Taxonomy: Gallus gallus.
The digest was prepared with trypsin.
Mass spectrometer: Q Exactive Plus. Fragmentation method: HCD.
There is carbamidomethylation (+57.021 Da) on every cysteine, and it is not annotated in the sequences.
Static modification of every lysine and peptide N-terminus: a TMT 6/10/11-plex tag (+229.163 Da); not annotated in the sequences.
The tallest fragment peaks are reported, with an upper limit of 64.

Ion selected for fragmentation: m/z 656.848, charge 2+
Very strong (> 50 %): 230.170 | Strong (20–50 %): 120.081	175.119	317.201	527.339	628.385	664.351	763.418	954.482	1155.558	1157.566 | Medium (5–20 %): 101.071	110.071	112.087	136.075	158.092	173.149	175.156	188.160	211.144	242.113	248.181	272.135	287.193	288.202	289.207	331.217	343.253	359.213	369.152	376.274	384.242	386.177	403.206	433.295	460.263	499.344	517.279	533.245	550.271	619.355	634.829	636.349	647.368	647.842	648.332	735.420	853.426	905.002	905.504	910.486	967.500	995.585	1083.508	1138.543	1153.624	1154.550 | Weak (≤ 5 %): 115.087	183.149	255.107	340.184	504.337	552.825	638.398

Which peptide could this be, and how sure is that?
ETGFVFGGNR
Certainty: almost certain, 99%
Other contenders: none found

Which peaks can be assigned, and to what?
230.170 = whole tag, 175.119 = y1, 763.418 = b5, 664.351 = b4, 120.081 = immonium F, 954.482 = y9, 359.213 = b1, 647.842 = p-H2O++, 331.217 = a1, 648.332 = p-NH3++, 910.486 = b6, 853.426 = y8, 112.087 = immonium R-NH3, 158.092 = y1-NH3, 517.279 = b3, 533.245 = y5-NH3, 735.420 = a5, 272.135 = y2-NH3, 967.500 = b7, 403.206 = y4, 386.177 = y4-NH3, 460.263 = b2, 550.271 = y5

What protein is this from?
Glycogen debranching enzyme (AGL, A0A8V0ZQ64), residues 1242 to 1251.

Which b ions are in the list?
b1, b2, b3, b4, b5, b6 and b7.

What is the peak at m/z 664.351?
The annotation at m/z 664.351 is b4, which stands for the first 4 residues (ETGF), charge 1+.

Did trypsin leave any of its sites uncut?
There are none.